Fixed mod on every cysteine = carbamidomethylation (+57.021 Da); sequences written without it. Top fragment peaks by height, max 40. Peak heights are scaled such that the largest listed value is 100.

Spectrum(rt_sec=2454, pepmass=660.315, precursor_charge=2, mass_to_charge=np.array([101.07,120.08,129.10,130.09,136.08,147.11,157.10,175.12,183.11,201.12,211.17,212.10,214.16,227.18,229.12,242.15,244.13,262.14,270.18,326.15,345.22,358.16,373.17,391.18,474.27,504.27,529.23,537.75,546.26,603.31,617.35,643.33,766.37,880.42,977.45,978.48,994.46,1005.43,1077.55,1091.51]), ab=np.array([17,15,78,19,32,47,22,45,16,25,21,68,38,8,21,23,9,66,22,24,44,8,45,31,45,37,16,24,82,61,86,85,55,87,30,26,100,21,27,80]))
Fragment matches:
175.12: y1
345.22: y3
474.27: y4
603.31: y5
766.37: y6
880.42: y7
994.46: y8
1091.51: y9
546.26: y9(2+)
229.12: b2
537.75: y9-NH3(2+)
201.12: a2
212.10: int PN
326.15: int PNN
136.08: imm. Y
Suggested sequence: IDPNNYEEGIR (confidence 0.99)
Chemical formula: C56H86N16O21; Theoretical neutral mass: 1318.6153 Da; Cleavages seen: 8 of 10; Protein match: Glycosyl transferase (CD630_27780, Q183L1); Precursor neutral mass: 1318.615 Da; Stretches of unproven order: I1-D2, G9-I10

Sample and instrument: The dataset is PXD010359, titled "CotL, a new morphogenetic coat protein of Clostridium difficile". Material from Clostridioides difficile 630 was analysed. Sample conditions: strain: 630; material: spores; extract: total spore proteins, urea 8 M. Enzyme: trypsin. The instrument in this experiment was Q Exactive HF; ions were fragmented by HCD.